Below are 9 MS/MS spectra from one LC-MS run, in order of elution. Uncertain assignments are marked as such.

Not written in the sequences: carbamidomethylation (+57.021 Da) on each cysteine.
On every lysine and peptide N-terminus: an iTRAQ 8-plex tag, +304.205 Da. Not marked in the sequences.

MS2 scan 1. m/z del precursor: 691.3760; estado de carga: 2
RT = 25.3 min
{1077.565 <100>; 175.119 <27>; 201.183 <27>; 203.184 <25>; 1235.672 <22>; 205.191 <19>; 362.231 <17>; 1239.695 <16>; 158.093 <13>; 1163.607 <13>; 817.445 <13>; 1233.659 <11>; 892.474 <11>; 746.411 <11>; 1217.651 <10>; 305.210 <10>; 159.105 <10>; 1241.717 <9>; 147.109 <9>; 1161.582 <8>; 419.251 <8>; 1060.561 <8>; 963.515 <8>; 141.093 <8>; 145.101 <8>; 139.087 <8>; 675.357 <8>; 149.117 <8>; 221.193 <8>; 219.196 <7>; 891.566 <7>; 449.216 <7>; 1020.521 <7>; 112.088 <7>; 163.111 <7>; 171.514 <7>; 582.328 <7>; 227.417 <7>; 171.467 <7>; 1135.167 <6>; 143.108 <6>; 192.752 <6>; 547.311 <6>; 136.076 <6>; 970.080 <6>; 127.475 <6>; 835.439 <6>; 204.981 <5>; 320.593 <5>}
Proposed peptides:
- GGAGAGAAVYGAR (prob. 95%)
Mods: only the fixed ones | Elemental formula: C52[13C]7H96N19[15N]O18
Fragment annotation:
{1077.565 <100> [?]; 175.119 <27> [y1]; 201.183 <27> [?]; 203.184 <25> [?]; 1235.672 <22> [?]; 205.191 <19> [?]; 362.231 <17> [b1]; 1239.695 <16> [?]; 158.093 <13> [y1-NH3]; 1163.607 <13> [?]; 817.445 <13> [b8]; 1233.659 <11> [?]; 892.474 <11> [y10]; 746.411 <11> [b7]; 1217.651 <10> [?]; 305.210 <10> [whole tag]; 159.105 <10> [?]; 1241.717 <9> [?]; 147.109 <9> [?]; 1161.582 <8> [?]; 419.251 <8> [b2]; 1060.561 <8> [?]; 963.515 <8> [y11]; 141.093 <8> [?]; 145.101 <8> [?]; 139.087 <8> [?]; 675.357 <8> [?]; 149.117 <8> [?]; 221.193 <8> [?]; 219.196 <7> [?]; 891.566 <7> [?]; 449.216 <7> [y4-NH3]; 1020.521 <7> [y12]; 112.088 <7> [immonium R-NH3]; 163.111 <7> [?]; 171.514 <7> [?]; 582.328 <7> [?]; 227.417 <7> [?]; 171.467 <7> [?]; 1135.167 <6> [?]; 143.108 <6> [?]; 192.752 <6> [?]; 547.311 <6> [b4]; 136.076 <6> [immonium Y]; 970.080 <6> [?]; 127.475 <6> [?]; 835.439 <6> [y9]; 204.981 <5> [?]; 320.593 <5> [?]}

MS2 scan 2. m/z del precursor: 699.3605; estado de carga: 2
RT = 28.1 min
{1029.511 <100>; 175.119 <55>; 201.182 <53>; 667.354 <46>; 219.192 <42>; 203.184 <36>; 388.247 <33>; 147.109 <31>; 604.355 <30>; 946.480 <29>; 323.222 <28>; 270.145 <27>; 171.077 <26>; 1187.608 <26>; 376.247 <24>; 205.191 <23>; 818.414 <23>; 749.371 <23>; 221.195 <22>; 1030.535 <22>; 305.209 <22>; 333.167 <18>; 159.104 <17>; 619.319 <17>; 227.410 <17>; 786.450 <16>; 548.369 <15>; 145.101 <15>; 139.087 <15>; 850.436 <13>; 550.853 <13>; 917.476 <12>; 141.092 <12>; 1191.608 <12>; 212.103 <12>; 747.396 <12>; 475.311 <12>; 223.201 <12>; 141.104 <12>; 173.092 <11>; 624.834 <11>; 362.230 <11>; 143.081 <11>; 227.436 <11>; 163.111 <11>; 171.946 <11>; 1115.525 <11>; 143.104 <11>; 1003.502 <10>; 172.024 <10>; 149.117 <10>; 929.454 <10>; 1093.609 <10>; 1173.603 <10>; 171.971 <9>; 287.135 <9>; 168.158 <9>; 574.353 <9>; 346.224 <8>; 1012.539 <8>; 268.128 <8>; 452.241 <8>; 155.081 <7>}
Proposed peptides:
- M[Oxidation]QAQAMIER (prob. 90%)
Mods: oxidation on M1 | Elemental formula: C50[13C]7H100N17[15N]O18S2
Fragment annotation:
{1029.511 <100> [?]; 175.119 <55> [y1]; 201.182 <53> [?]; 667.354 <46> [?]; 219.192 <42> [?]; 203.184 <36> [?]; 388.247 <33> [?]; 147.109 <31> [?]; 604.355 <30> [?]; 946.480 <29> [y8]; 323.222 <28> [?]; 270.145 <27> [?]; 171.077 <26> [?]; 1187.608 <26> [?]; 376.247 <24> [?]; 205.191 <23> [?]; 818.414 <23> [y7]; 749.371 <23> [?]; 221.195 <22> [?]; 1030.535 <22> [?]; 305.209 <22> [whole tag]; 333.167 <18> [?]; 159.104 <17> [?]; 619.319 <17> [y5]; 227.410 <17> [?]; 786.450 <16> [?]; 548.369 <15> [?]; 145.101 <15> [?]; 139.087 <15> [?]; 850.436 <13> [b5]; 550.853 <13> [?]; 917.476 <12> [b6-CH4SO]; 141.092 <12> [?]; 1191.608 <12> [?]; 212.103 <12> [?]; 747.396 <12> [y6]; 475.311 <12> [?]; 223.201 <12> [?]; 141.104 <12> [?]; 173.092 <11> [?]; 624.834 <11> [?]; 362.230 <11> [?]; 143.081 <11> [?]; 227.436 <11> [?]; 163.111 <11> [?]; 171.946 <11> [?]; 1115.525 <11> [?]; 143.104 <11> [?]; 1003.502 <10> [?]; 172.024 <10> [?]; 149.117 <10> [?]; 929.454 <10> [y8-NH3]; 1093.609 <10> [?]; 1173.603 <10> [?]; 171.971 <9> [?]; 287.135 <9> [y2-NH3]; 168.158 <9> [?]; 574.353 <9> [?]; 346.224 <8> [?]; 1012.539 <8> [?]; 268.128 <8> [?]; 452.241 <8> [b1]; 155.081 <7> [?]}

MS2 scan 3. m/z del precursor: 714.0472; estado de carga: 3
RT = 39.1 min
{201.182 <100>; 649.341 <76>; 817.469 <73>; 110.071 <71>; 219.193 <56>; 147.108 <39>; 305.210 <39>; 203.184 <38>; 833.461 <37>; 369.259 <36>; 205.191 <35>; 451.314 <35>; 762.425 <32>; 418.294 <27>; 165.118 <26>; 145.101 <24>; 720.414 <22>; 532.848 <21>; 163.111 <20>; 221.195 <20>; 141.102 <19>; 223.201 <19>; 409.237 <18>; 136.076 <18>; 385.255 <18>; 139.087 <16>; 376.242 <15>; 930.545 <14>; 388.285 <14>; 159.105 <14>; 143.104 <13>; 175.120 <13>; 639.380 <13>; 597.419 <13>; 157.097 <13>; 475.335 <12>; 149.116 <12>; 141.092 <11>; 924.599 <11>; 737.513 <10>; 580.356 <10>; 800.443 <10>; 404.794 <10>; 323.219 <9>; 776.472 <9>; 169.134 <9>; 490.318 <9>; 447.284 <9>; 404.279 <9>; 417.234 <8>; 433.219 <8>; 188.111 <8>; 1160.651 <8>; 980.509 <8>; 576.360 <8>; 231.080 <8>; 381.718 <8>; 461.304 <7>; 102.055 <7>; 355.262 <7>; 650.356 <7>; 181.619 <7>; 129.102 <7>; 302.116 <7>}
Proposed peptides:
- AASDIAM[Oxidation]TELPPTHPIR (prob. 99%)
Mods: oxidation on M7 | Elemental formula: C86[13C]7H154N25[15N]O29S
Fragment annotation:
{201.182 <100> [?]; 649.341 <76> [b4]; 817.469 <73> [y7]; 110.071 <71> [immonium H]; 219.193 <56> [?]; 147.108 <39> [?]; 305.210 <39> [whole tag]; 203.184 <38> [?]; 833.461 <37> [b6]; 369.259 <36> [?]; 205.191 <35> [?]; 451.314 <35> [?]; 762.425 <32> [b5]; 418.294 <27> [?]; 165.118 <26> [?]; 145.101 <24> [?]; 720.414 <22> [y6]; 532.848 <21> [?]; 163.111 <20> [?]; 221.195 <20> [?]; 141.102 <19> [?]; 223.201 <19> [?]; 409.237 <18> [y7++]; 136.076 <18> [?]; 385.255 <18> [y3]; 139.087 <16> [?]; 376.242 <15> [?]; 930.545 <14> [y8]; 388.285 <14> [?]; 159.105 <14> [?]; 143.104 <13> [?]; 175.120 <13> [y1]; 639.380 <13> [?]; 597.419 <13> [?]; 157.097 <13> [?]; 475.335 <12> [?]; 149.116 <12> [?]; 141.092 <11> [?]; 924.599 <11> [?]; 737.513 <10> [?]; 580.356 <10> [?]; 800.443 <10> [y7-NH3]; 404.794 <10> [?]; 323.219 <9> [?]; 776.472 <9> [?]; 169.134 <9> [?]; 490.318 <9> [?]; 447.284 <9> [b2]; 404.279 <9> [?]; 417.234 <8> [?]; 433.219 <8> [internal-PPTH]; 188.111 <8> [?]; 1160.651 <8> [y10]; 980.509 <8> [b7]; 576.360 <8> [?]; 231.080 <8> [?]; 381.718 <8> [?]; 461.304 <7> [?]; 102.055 <7> [immonium E]; 355.262 <7> [?]; 650.356 <7> [?]; 181.619 <7> [?]; 129.102 <7> [?]; 302.116 <7> [?]}

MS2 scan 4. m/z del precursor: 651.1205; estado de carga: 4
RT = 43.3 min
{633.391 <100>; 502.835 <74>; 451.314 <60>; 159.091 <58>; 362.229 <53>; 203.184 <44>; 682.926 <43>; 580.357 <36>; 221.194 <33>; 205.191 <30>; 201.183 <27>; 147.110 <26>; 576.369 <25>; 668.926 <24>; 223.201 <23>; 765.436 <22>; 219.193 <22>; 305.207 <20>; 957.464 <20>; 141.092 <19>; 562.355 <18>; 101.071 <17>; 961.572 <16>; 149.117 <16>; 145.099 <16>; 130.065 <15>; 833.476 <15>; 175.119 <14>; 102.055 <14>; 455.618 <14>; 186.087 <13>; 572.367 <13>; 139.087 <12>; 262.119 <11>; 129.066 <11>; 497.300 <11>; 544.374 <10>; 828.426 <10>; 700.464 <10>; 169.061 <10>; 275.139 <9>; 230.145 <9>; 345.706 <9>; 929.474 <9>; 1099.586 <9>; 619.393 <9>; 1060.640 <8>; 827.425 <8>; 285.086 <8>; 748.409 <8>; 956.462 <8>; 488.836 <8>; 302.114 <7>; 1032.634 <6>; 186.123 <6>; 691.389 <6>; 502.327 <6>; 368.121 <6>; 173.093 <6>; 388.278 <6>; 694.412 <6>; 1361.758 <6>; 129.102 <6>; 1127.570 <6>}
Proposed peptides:
- GPIKFNVWDTAGQQK (prob. 90%)
Mods: only the fixed ones | Elemental formula: C98[13C]21H189N30[15N]3O31
Fragment annotation:
{633.391 <100> [b6++]; 502.835 <74> [b4++]; 451.314 <60> [y1]; 159.091 <58> [immonium W]; 362.229 <53> [b1]; 203.184 <44> [?]; 682.926 <43> [b7++]; 580.357 <36> [?]; 221.194 <33> [?]; 205.191 <30> [?]; 201.183 <27> [?]; 147.110 <26> [?]; 576.369 <25> [b5++]; 668.926 <24> [?]; 223.201 <23> [?]; 765.436 <22> [?]; 219.193 <22> [?]; 305.207 <20> [?]; 957.464 <20> [?]; 141.092 <19> [?]; 562.355 <18> [?]; 101.071 <17> [immonium Q]; 961.572 <16> [?]; 149.117 <16> [?]; 145.099 <16> [?]; 130.065 <15> [?]; 833.476 <15> [b9++]; 175.119 <14> [?]; 102.055 <14> [?]; 455.618 <14> [?]; 186.087 <13> [?]; 572.367 <13> [b3]; 139.087 <12> [?]; 262.119 <11> [?]; 129.066 <11> [?]; 497.300 <11> [?]; 544.374 <10> [a3]; 828.426 <10> [?]; 700.464 <10> [?]; 169.061 <10> [?]; 275.139 <9> [?]; 230.145 <9> [?]; 345.706 <9> [y3-NH3++]; 929.474 <9> [?]; 1099.586 <9> [?]; 619.393 <9> [?]; 1060.640 <8> [?]; 827.425 <8> [?]; 285.086 <8> [?]; 748.409 <8> [?]; 956.462 <8> [?]; 488.836 <8> [?]; 302.114 <7> [?]; 1032.634 <6> [?]; 186.123 <6> [?]; 691.389 <6> [?]; 502.327 <6> [?]; 368.121 <6> [?]; 173.093 <6> [?]; 388.278 <6> [?]; 694.412 <6> [internal-KFN]; 1361.758 <6> [?]; 129.102 <6> [?]; 1127.570 <6> [?]}

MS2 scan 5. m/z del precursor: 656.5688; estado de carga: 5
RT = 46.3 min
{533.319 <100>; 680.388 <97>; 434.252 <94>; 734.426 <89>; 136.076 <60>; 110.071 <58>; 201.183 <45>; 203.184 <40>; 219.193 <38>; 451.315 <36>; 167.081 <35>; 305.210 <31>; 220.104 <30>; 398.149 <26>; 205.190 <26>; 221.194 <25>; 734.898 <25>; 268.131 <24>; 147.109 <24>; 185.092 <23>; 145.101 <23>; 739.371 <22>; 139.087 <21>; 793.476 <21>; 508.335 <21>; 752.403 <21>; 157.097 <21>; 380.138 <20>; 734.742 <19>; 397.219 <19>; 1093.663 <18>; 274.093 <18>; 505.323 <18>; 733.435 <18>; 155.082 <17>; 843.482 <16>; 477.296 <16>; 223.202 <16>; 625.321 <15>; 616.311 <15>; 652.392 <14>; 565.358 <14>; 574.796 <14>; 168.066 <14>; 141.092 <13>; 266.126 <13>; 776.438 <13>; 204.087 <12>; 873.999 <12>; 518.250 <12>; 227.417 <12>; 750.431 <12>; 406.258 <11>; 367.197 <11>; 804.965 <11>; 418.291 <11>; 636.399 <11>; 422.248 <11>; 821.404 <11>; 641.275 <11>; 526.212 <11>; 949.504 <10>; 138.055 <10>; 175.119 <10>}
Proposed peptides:
- EVFLPSTPGLGMHVEVKDPEGK (prob. 90%)
Mods: only the fixed ones | Elemental formula: C127[13C]21H240N35[15N]3O42S
Fragment annotation:
{533.319 <100> [b2]; 680.388 <97> [b3]; 434.252 <94> [b1]; 734.426 <89> [y4]; 136.076 <60> [?]; 110.071 <58> [immonium H]; 201.183 <45> [?]; 203.184 <40> [?]; 219.193 <38> [?]; 451.315 <36> [y1]; 167.081 <35> [?]; 305.210 <31> [whole tag]; 220.104 <30> [?]; 398.149 <26> [?]; 205.190 <26> [?]; 221.194 <25> [?]; 734.898 <25> [?]; 268.131 <24> [?]; 147.109 <24> [?]; 185.092 <23> [?]; 145.101 <23> [?]; 739.371 <22> [?]; 139.087 <21> [?]; 793.476 <21> [b4]; 508.335 <21> [y2]; 752.403 <21> [?]; 157.097 <21> [?]; 380.138 <20> [?]; 734.742 <19> [?]; 397.219 <19> [?]; 1093.663 <18> [?]; 274.093 <18> [?]; 505.323 <18> [a2]; 733.435 <18> [?]; 155.082 <17> [?]; 843.482 <16> [?]; 477.296 <16> [?]; 223.202 <16> [?]; 625.321 <15> [?]; 616.311 <15> [?]; 652.392 <14> [a3]; 565.358 <14> [?]; 574.796 <14> [?]; 168.066 <14> [?]; 141.092 <13> [?]; 266.126 <13> [?]; 776.438 <13> [internal-EVKD]; 204.087 <12> [?]; 873.999 <12> [?]; 518.250 <12> [?]; 227.417 <12> [?]; 750.431 <12> [?]; 406.258 <11> [a1]; 367.197 <11> [?]; 804.965 <11> [y9++]; 418.291 <11> [?]; 636.399 <11> [?]; 422.248 <11> [?]; 821.404 <11> [?]; 641.275 <11> [?]; 526.212 <11> [?]; 949.504 <10> [?]; 138.055 <10> [?]; 175.119 <10> [?]}

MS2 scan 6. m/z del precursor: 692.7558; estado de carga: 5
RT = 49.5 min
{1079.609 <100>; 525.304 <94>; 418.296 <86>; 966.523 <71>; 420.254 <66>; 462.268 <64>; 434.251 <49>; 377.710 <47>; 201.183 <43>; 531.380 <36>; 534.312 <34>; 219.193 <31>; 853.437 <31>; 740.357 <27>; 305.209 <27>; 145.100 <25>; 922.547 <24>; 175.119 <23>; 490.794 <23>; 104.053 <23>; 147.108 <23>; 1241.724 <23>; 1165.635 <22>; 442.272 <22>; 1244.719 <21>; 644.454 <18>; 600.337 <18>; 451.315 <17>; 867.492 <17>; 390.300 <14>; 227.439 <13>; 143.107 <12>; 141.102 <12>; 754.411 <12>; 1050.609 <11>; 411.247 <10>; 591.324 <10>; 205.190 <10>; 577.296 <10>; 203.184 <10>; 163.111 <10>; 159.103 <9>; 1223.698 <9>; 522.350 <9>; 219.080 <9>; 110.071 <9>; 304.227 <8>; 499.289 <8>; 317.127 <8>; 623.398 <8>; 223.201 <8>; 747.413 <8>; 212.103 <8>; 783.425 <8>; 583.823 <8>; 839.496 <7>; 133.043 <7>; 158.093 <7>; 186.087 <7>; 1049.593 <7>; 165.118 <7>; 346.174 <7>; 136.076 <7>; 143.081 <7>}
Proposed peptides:
- HTGPGLLSMANSGPNTNGSQFFLTCDK (prob. 65%)
Fragment annotation:
{1079.609 <100> [?]; 525.304 <94> [b2-H2O]; 418.296 <86> [?]; 966.523 <71> [?]; 420.254 <66> [?]; 462.268 <64> [?]; 434.251 <49> [b6++]; 377.710 <47> [b5++]; 201.183 <43> [?]; 531.380 <36> [?]; 534.312 <34> [b8++]; 219.193 <31> [?]; 853.437 <31> [?]; 740.357 <27> [?]; 305.209 <27> [whole tag]; 145.100 <25> [?]; 922.547 <24> [?]; 175.119 <23> [?]; 490.794 <23> [b7++]; 104.053 <23> [immonium M]; 147.108 <23> [?]; 1241.724 <23> [?]; 1165.635 <22> [?]; 442.272 <22> [b1]; 1244.719 <21> [?]; 644.454 <18> [?]; 600.337 <18> [b3]; 451.315 <17> [y1]; 867.492 <17> [b6]; 390.300 <14> [?]; 227.439 <13> [?]; 143.107 <12> [?]; 141.102 <12> [?]; 754.411 <12> [b5]; 1050.609 <11> [?]; 411.247 <10> [?]; 591.324 <10> [?]; 205.190 <10> [?]; 577.296 <10> [?]; 203.184 <10> [?]; 163.111 <10> [?]; 159.103 <9> [?]; 1223.698 <9> [?]; 522.350 <9> [?]; 219.080 <9> [?]; 110.071 <9> [immonium H]; 304.227 <8> [?]; 499.289 <8> [?]; 317.127 <8> [internal-MAN]; 623.398 <8> [?]; 223.201 <8> [?]; 747.413 <8> [?]; 212.103 <8> [internal-GPG]; 783.425 <8> [?]; 583.823 <8> [?]; 839.496 <7> [a6]; 133.043 <7> [immonium C(cam)]; 158.093 <7> [?]; 186.087 <7> [?]; 1049.593 <7> [b8-H2O]; 165.118 <7> [?]; 346.174 <7> [?]; 136.076 <7> [?]; 143.081 <7> [?]}

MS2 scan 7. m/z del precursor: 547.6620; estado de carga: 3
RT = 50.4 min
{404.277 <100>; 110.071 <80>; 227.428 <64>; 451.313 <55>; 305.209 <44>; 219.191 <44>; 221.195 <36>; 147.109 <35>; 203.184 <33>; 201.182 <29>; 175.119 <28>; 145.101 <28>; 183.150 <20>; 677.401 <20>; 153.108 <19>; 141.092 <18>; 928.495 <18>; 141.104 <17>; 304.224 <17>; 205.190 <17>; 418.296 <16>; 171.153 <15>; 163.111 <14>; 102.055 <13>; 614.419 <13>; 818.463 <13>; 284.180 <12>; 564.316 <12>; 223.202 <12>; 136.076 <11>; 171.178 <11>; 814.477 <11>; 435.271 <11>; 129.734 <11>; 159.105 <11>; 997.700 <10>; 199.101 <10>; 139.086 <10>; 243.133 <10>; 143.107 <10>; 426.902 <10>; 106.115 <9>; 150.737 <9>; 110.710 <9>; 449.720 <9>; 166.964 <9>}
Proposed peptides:
- VPIVNHLEFLR (prob. 90%)
Mods: only the fixed ones | Elemental formula: C70[13C]7H125N20[15N]O18
Fragment annotation:
{404.277 <100> [b1]; 110.071 <80> [immonium H]; 227.428 <64> [?]; 451.313 <55> [?]; 305.209 <44> [?]; 219.191 <44> [?]; 221.195 <36> [?]; 147.109 <35> [?]; 203.184 <33> [?]; 201.182 <29> [?]; 175.119 <28> [y1]; 145.101 <28> [?]; 183.150 <20> [?]; 677.401 <20> [y5]; 153.108 <19> [?]; 141.092 <18> [?]; 928.495 <18> [y7]; 141.104 <17> [?]; 304.224 <17> [?]; 205.190 <17> [?]; 418.296 <16> [?]; 171.153 <15> [?]; 163.111 <14> [?]; 102.055 <13> [immonium E]; 614.419 <13> [b3]; 818.463 <13> [?]; 284.180 <12> [?]; 564.316 <12> [y4]; 223.202 <12> [?]; 136.076 <11> [?]; 171.178 <11> [?]; 814.477 <11> [?]; 435.271 <11> [y3]; 129.734 <11> [?]; 159.105 <11> [?]; 997.700 <10> [?]; 199.101 <10> [?]; 139.086 <10> [?]; 243.133 <10> [?]; 143.107 <10> [?]; 426.902 <10> [?]; 106.115 <9> [?]; 150.737 <9> [?]; 110.710 <9> [?]; 449.720 <9> [?]; 166.964 <9> [?]}

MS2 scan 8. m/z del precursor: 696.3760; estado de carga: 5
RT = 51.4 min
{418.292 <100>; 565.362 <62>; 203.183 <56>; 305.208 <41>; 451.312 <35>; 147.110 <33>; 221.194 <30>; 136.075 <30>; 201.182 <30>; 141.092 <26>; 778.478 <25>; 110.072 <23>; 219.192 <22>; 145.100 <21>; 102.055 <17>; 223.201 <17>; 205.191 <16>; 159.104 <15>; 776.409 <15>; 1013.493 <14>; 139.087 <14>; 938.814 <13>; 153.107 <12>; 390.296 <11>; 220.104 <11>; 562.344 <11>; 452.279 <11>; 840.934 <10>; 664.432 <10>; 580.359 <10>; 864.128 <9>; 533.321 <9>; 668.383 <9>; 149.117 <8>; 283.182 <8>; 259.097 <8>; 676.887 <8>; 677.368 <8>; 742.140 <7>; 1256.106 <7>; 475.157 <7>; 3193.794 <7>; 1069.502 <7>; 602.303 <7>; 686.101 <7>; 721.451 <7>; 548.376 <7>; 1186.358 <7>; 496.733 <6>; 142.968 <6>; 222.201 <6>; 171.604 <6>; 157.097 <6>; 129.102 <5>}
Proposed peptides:
- IFVGGIKEDTEEYNLRDYFEK (prob. 98%)
Mods: only the fixed ones | Elemental formula: C138[13C]21H245N36[15N]3O47
Fragment annotation:
{418.292 <100> [b1]; 565.362 <62> [b2]; 203.183 <56> [?]; 305.208 <41> [?]; 451.312 <35> [y1]; 147.110 <33> [?]; 221.194 <30> [?]; 136.075 <30> [immonium Y]; 201.182 <30> [?]; 141.092 <26> [?]; 778.478 <25> [b5]; 110.072 <23> [?]; 219.192 <22> [?]; 145.100 <21> [?]; 102.055 <17> [immonium E]; 223.201 <17> [?]; 205.191 <16> [?]; 159.104 <15> [?]; 776.409 <15> [y9++]; 1013.493 <14> [y13++]; 139.087 <14> [?]; 938.814 <13> [y18+++]; 153.107 <12> [?]; 390.296 <11> [a1]; 220.104 <11> [?]; 562.344 <11> [y2-H2O]; 452.279 <11> [?]; 840.934 <10> [y10++]; 664.432 <10> [b3]; 580.359 <10> [y2]; 864.128 <9> [?]; 533.321 <9> [?]; 668.383 <9> [?]; 149.117 <8> [?]; 283.182 <8> [?]; 259.097 <8> [?]; 676.887 <8> [?]; 677.368 <8> [?]; 742.140 <7> [?]; 1256.106 <7> [?]; 475.157 <7> [?]; 3193.794 <7> [?]; 1069.502 <7> [y14-NH3++]; 602.303 <7> [?]; 686.101 <7> [?]; 721.451 <7> [b4]; 548.376 <7> [?]; 1186.358 <7> [?]; 496.733 <6> [?]; 142.968 <6> [?]; 222.201 <6> [?]; 171.604 <6> [?]; 157.097 <6> [?]; 129.102 <5> [?]}

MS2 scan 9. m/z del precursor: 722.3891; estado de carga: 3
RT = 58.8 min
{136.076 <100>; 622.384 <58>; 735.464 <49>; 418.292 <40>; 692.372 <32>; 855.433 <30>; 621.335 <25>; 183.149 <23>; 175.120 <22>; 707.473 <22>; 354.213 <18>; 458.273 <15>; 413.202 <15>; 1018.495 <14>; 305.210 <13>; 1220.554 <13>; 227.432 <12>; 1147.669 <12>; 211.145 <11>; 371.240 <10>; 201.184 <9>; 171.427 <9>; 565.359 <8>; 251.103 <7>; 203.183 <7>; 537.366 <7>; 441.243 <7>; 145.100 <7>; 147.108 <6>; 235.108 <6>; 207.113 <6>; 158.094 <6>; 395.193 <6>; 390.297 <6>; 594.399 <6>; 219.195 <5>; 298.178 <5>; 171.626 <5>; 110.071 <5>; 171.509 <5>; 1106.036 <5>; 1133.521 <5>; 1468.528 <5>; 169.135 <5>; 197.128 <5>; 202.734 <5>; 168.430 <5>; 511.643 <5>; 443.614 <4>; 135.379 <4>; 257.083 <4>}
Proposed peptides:
- LFGLPLSDYYAYSPVR (prob. 99%)
Mods: only the fixed ones | Elemental formula: C97[13C]7H153N22[15N]O27
Fragment annotation:
{136.076 <100> [immonium Y]; 622.384 <58> [b3]; 735.464 <49> [b4]; 418.292 <40> [b1]; 692.372 <32> [y6]; 855.433 <30> [y7]; 621.335 <25> [y5]; 183.149 <23> [internal-LP-CO]; 175.120 <22> [y1]; 707.473 <22> [a4]; 354.213 <18> [y3-NH3]; 458.273 <15> [y4]; 413.202 <15> [internal-PLSD]; 1018.495 <14> [y8]; 305.210 <13> [whole tag]; 1220.554 <13> [y10]; 227.432 <12> [?]; 1147.669 <12> [b8]; 211.145 <11> [internal-LP]; 371.240 <10> [y3]; 201.184 <9> [?]; 171.427 <9> [?]; 565.359 <8> [b2]; 251.103 <7> [internal-YS]; 203.183 <7> [?]; 537.366 <7> [a2]; 441.243 <7> [y4-NH3]; 145.100 <7> [?]; 147.108 <6> [?]; 235.108 <6> [internal-YA]; 207.113 <6> [internal-YA-CO]; 158.094 <6> [y1-NH3]; 395.193 <6> [?]; 390.297 <6> [a1]; 594.399 <6> [a3]; 219.195 <5> [?]; 298.178 <5> [internal-PLS]; 171.626 <5> [?]; 110.071 <5> [?]; 171.509 <5> [?]; 1106.036 <5> [?]; 1133.521 <5> [y9]; 1468.528 <5> [?]; 169.135 <5> [?]; 197.128 <5> [internal-PV]; 202.734 <5> [?]; 168.430 <5> [?]; 511.643 <5> [?]; 443.614 <4> [?]; 135.379 <4> [?]; 257.083 <4> [?]}

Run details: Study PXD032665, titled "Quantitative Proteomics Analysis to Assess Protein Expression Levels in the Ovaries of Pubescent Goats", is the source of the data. Sample organism: Capra hircus. Experimental condition: strain: Anhui white goat; material: ovary; itraq mix: prepubertal and pubertal ovaries. Peptides were produced with trypsin as the protease. The peptides were measured on Q Exactive HF.